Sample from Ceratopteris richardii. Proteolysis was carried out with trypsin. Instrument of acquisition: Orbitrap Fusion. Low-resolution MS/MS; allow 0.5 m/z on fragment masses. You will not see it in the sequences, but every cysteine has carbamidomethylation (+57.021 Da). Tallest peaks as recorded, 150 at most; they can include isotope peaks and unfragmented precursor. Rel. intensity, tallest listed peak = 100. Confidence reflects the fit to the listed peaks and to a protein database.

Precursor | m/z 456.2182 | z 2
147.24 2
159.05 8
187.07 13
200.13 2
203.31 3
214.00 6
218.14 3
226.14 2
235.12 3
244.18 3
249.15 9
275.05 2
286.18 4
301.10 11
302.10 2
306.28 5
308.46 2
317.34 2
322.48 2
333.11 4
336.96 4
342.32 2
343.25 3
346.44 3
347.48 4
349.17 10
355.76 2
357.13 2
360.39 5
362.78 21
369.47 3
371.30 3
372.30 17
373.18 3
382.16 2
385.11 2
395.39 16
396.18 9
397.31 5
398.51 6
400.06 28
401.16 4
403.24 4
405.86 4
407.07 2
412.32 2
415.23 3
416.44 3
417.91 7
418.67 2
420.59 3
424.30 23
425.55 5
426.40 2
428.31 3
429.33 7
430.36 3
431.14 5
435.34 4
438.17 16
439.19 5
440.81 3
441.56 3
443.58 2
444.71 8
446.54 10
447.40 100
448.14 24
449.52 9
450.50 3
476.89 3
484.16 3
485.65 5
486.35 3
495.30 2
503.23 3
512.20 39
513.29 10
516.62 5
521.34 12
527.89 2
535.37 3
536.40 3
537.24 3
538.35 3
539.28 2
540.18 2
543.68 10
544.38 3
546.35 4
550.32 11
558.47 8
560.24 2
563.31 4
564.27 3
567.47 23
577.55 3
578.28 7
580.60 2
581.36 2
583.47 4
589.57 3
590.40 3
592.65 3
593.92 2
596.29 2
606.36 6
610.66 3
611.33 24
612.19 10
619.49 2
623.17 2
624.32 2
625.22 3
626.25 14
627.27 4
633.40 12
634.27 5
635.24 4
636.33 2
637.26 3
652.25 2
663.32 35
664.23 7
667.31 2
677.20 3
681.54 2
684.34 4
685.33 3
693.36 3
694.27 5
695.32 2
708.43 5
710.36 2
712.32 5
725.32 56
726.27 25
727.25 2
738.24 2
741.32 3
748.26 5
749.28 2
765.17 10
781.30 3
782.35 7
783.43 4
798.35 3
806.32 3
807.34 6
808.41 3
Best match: DANVYMAK
Est. probability: 99%
Modified residues: none
Molecular formula: C39H62N10O13S
Error: -0.0 ppm
Matched intensity: 37%
Bond coverage: 6 of 7
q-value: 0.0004
Protein match: 14-3-3 domain-containing protein (KP509_37G003300, A0A8T2Q4X2)
Protein's organism: Ceratopteris richardii
Measured neutral mass: 910.422 Da
Order taken from the database: D1-A2
Assignments: 218.14 is y2, 349.17 is y3, 512.20 is y4, 611.33 is y5, 725.32 is y6, 187.07 is b2, 301.10 is b3, 400.06 is b4, 563.31 is b5, 694.27 is b6, 765.17 is b7, 382.16 is b4-H2O, 677.20 is b6-NH3, 748.26 is b7-NH3, 159.05 is a2, 447.40 is p-H2O 2+, 401.16 is b4 isotope, 513.29 is y4 isotope, 612.19 is y5 isotope, 695.32 is b6 isotope, 726.27 is y6 isotope, 749.28 is b7-NH3 isotope